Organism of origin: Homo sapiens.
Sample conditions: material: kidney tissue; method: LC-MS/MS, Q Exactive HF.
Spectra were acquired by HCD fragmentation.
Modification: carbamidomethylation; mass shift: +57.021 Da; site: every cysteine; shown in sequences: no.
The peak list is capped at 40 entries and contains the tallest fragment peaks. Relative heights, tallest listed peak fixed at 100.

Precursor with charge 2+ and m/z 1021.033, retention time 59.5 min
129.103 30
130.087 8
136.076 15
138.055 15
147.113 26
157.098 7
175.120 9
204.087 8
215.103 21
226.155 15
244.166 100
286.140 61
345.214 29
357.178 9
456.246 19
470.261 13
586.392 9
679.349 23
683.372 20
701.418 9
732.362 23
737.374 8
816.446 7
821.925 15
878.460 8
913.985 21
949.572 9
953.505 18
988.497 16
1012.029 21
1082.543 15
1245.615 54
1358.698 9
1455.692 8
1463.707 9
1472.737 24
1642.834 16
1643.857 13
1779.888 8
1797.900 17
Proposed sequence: VDALGLNIYEHDDKLTPK, 99%
Modified residues: none
Chemical formula: C91H145N23O30
Matched intensity: 80%
Bonds covered: 15 of 17
Peak labels:
y1-H2O	129.103
y1-NH3	130.087
Y immonium	136.076
y1	147.113
b2	215.103
y2-H2O	226.155
y2	244.166
b3	286.140
y3	345.214
internal DALG	357.178
b5	456.246
y5	586.392
b7	683.372
y6	701.418
y7	816.446
y14²⁺	821.925
y15²⁺	878.460
y16²⁺	913.985
y8	953.505
prec-H2O²⁺	1012.029
y9	1082.543
y10	1245.615
y11	1358.698
b13	1455.692
y12	1472.737
y14	1642.834
b16-H2O	1779.888
b16	1797.900